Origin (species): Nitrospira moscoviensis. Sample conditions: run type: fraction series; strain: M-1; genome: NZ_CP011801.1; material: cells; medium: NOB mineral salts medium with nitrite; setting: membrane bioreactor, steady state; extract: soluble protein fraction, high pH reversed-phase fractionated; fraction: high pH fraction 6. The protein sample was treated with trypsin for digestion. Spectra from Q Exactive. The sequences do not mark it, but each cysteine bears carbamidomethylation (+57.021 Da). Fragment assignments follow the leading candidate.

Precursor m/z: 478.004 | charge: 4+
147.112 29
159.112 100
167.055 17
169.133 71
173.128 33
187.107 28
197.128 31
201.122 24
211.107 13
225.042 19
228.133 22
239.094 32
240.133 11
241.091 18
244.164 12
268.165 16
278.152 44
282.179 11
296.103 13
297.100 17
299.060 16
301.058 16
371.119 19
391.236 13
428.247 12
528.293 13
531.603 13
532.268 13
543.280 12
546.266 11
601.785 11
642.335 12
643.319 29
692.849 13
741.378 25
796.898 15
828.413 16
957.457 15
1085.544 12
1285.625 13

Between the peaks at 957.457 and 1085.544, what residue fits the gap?
The gap comes to 128.087. The residue that fits is lysine (K), residue mass 128.095.

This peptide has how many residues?
16 residues in total.

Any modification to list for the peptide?
No modification to report.

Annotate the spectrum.
y(2)+ (278.152), a(2)+ (173.128), y(10)++ (643.319), y(1)+ (147.112), y(12)++ (741.378), b(2)+ (201.122), int. PVA (268.165), y(6)+ (828.413), y(13)-NH3++ (796.898), y(7)+ (957.457), y(10)+ (1285.625), y(3)+ (391.236), y(11)++ (692.849), y(4)+ (528.293), y(5)+ (642.335), y(8)+ (1085.544), b(4)+ (428.247), y(8)++ (543.280), b(3)-H2O+ (282.179)

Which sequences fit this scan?
- LSVQPVAEKEWNHIMK - almost certain, 99%